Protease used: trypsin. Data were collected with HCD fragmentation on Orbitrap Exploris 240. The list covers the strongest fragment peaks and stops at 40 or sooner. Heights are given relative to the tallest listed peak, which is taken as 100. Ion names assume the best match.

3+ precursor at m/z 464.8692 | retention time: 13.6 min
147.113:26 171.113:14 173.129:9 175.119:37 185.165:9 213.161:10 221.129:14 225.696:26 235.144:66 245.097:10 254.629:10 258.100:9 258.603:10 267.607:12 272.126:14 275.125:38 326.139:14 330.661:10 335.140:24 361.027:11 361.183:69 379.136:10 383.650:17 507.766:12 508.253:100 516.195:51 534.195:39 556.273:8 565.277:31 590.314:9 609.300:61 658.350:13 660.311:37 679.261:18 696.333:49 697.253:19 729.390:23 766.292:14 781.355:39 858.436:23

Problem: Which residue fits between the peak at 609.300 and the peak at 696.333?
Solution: The gap equals 87.033 and corresponds to serine (S), which has a residue mass of 87.032.

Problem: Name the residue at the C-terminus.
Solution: Arginine, written R.

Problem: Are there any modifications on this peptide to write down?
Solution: No.

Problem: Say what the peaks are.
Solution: [(175.119, "y(1)"), (361.183, "y(3)"), (508.253, "y(4)"), (254.629, "y(4)^2"), (609.300, "y(5)"), (696.333, "y(6)"), (275.125, "b(2)"), (267.607, "b(5)^2"), (516.195, "b(5)-H2O"), (258.603, "b(5)-H2O^2"), (679.261, "b(6)-H2O"), (766.292, "b(7)-H2O"), (383.650, "b(7)-H2O^2")]

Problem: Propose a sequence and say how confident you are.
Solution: HHDGSYSTFGER (confidence 0.99)

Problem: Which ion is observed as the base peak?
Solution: What appears at m/z 508.253 is y(4), namely the last 4 residues (FGER), charge 1+.